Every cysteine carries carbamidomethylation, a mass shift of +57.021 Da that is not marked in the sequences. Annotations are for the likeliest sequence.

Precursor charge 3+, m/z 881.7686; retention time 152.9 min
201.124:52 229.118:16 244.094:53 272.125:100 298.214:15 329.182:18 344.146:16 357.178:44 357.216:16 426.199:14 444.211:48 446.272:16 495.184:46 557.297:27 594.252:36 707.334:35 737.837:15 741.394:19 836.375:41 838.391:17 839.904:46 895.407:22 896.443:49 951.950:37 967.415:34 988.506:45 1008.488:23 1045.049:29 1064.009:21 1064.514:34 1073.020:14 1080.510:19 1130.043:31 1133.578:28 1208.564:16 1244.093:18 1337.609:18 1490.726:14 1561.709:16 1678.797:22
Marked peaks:
272.125	b3
244.094	internal DQ
495.184	y3
357.178	internal LDQ
836.375	y6
951.950	y15^2
594.252	y4
707.334	y5
967.415	y7
1064.514	y17-NH3^2 isotope
1130.043	y18^2
1008.488	y16^2
895.407	y14^2
1064.009	y17-NH3^2
1080.510	y8
1337.609	y10
1244.093	y20^2
1561.709	y12
229.118	internal DL
1208.564	y9
344.146	internal DLD
737.837	y11^2
Top candidate: GVDLDQLLDLSHEQLMELVCCR (99%)
Chemical formula: C110H183N31O38S3
Bond coverage: 16 of 21
From protein: 40S ribosomal protein S15 (NEMVEDRAFT_v1g181408, A7RS93)
Observed mass: 2642.284 Da
Probable second peptide in the scan: SLQDIIAILGMDELSEDDKLTVAR, charge 3, m/z 882.47; its peaks: b2 201.124, b3 329.182, b4 444.211, y4 446.272, b5 557.297, y10 1133.578, y15 1678.797

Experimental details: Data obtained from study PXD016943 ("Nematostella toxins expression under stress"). Species of origin: Nematostella vectensis. The sample: material: whole polyps (3 females pooled); strain: North Carolina population; treatment: control (20 °C, normal conditions). The digesting enzyme was trypsin. The instrument was Q Exactive, and the fragmentation method was HCD.